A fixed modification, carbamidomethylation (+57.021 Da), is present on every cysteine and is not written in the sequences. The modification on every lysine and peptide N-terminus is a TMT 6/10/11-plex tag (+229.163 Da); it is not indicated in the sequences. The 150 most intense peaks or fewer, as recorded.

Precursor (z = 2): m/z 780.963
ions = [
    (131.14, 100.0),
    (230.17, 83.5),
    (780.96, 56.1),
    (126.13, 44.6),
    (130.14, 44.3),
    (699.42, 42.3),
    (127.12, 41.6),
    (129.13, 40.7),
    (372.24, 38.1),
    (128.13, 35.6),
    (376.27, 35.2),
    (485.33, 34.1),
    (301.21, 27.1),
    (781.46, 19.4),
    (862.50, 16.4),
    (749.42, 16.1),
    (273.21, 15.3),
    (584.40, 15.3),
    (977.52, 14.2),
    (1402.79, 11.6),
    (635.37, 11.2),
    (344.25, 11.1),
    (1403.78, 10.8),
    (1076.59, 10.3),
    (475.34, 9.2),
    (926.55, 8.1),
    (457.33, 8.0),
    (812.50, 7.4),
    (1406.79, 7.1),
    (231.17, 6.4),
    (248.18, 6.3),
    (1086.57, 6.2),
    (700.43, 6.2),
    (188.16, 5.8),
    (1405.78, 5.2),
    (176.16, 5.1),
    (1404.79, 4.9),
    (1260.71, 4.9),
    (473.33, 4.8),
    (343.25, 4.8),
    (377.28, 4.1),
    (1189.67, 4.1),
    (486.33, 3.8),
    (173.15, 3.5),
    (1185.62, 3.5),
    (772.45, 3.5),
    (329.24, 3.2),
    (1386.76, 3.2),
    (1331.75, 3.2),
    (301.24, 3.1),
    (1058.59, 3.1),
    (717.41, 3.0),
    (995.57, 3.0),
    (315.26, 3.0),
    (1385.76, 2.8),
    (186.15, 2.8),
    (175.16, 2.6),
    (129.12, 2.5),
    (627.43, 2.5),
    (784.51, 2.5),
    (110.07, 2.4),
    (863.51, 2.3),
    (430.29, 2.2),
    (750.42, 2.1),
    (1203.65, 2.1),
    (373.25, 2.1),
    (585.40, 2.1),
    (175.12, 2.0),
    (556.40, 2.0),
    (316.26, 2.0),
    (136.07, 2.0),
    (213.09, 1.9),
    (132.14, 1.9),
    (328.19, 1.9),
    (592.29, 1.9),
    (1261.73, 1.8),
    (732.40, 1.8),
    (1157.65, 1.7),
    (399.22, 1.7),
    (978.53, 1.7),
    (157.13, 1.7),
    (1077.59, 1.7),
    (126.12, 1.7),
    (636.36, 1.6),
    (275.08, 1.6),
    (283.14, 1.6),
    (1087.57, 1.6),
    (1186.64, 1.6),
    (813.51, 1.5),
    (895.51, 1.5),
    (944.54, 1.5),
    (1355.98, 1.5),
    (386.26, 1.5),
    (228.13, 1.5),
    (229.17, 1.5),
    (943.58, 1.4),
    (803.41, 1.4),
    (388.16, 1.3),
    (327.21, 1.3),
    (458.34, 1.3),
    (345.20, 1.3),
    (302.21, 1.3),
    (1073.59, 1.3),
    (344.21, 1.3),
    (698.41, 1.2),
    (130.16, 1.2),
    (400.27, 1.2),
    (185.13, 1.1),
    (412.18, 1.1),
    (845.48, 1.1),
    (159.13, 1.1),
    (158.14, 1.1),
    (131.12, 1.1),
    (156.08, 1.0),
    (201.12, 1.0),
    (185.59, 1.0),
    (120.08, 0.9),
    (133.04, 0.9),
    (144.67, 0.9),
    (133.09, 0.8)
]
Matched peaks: 376.27: y1; 475.34: y2; 635.37: y3; 749.42: y4; 862.50: y5; 977.52: y6; 1076.59: y7; 1189.67: y8; 1260.71: y9; 301.21: b1; 372.24: b2; 485.33: b3; 584.40: b4; 699.42: b5; 812.50: b6; 926.55: b7; 1086.57: b8; 1058.59: y7-H2O; 273.21: a1; 344.25: a2; 457.33: a3; 556.40: a4; 784.51: a6; 772.45: p-NH3++; 780.96: p++; 157.13: internal AL-CO; 185.13: internal AL; 228.13: internal IN; 328.19: internal LVD; 388.16: internal INC; 399.22: internal ALVD; 133.04: C(cam) immonium; 230.17: tag ion; 126.12: reporter; 126.13: reporter; 127.12: reporter; 128.13: reporter; 129.13: reporter; 130.14: reporter; 131.14: reporter; 132.14: reporter M+1; 231.17: tag ion M+1; 302.21: b1 M+1; 373.25: b2 M+1; 377.28: y1 M+1; 486.33: b3 M+1; 585.40: b4 M+1; 700.43: b5 M+1; 750.42: y4 M+1; 781.46: p++ M+1; 813.51: b6 M+1; 863.51: y5 M+1; 978.53: y6 M+1; 1077.59: y7 M+1; 1087.57: b8 M+1; 1261.73: y9 M+1
Putative peptide: AALVDINCVK
Conf.: very high, 99%
Competing matches: none
Modified residues: only the fixed ones
Bond coverage: 9 of 9
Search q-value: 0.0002
Source protein: Long-chain-fatty-acid--CoA ligase 4 (Acsl4, Q9QUJ7)
Position in protein: 214-223
Species: Mus musculus
Order not shown by the fragments: none

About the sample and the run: The study's record names Homo sapiens and Mus musculus. Recorded for this sample: method: TMT isobaric labelling, high pH reversed-phase fractionation, nanoLC-MS/MS DDA; fraction: fraction 3. Enzyme used for proteolysis: trypsin. Fragmented using HCD.